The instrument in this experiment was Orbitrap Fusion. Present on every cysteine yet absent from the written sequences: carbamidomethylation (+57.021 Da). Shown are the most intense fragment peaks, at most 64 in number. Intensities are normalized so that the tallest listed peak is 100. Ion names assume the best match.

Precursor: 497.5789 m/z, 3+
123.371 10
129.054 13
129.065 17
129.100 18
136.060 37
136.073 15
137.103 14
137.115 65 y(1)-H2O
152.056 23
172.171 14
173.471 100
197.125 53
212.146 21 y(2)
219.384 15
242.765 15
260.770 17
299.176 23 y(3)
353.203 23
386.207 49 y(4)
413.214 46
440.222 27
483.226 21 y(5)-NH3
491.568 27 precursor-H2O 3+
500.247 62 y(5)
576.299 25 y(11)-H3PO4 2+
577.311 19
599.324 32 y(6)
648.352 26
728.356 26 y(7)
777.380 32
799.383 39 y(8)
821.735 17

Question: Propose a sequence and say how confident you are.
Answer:
1. QIS[Phospho]FK[Label:13C(6)15N(2)]AEVNSSGK[Label:13C(6)15N(2)] | confident, 99%

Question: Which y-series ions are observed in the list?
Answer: y2, y3, y4, y5, y6, y7 and y8.

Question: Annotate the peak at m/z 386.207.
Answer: The peak at m/z 386.207 is y(4): the last 4 residues (SSGK), charge 1+.